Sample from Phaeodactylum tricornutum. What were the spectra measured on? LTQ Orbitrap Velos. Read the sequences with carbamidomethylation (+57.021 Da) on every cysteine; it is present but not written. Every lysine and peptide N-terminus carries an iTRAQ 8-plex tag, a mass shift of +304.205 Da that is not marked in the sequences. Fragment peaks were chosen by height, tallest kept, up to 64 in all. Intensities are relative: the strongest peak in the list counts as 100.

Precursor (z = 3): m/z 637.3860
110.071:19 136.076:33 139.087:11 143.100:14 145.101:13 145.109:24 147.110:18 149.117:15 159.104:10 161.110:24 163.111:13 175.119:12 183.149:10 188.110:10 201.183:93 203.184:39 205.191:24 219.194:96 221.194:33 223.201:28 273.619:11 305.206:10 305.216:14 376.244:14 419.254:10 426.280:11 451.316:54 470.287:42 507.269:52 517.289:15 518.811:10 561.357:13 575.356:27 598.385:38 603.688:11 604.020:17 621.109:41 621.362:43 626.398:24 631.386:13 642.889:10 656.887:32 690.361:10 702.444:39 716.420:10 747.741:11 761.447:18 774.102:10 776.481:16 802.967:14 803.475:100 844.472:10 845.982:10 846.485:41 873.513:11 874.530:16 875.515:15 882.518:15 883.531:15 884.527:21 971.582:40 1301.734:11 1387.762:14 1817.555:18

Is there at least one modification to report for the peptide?
No, there is none to report.

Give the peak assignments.
136.08: imm Y, 305.22: whole tag, 451.32: y1+, 470.29: b3++, 507.27: b2+, 518.81: b4++, 575.36: b5++, 598.39: y2+, 631.39: p-H2O+++, 656.89: b6++, 702.44: y6++, 761.45: y3+, 874.53: y4+, 971.58: y5+

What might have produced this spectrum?
SDKPLYFK [confident]

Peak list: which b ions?
b2, b3, b4, b5 and b6.

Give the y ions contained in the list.
y1, y2, y3, y4, y5 and y6.

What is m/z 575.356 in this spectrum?
m/z 575.356 corresponds to b5++, i.e. the first 5 residues (SDKPL), charge 2+.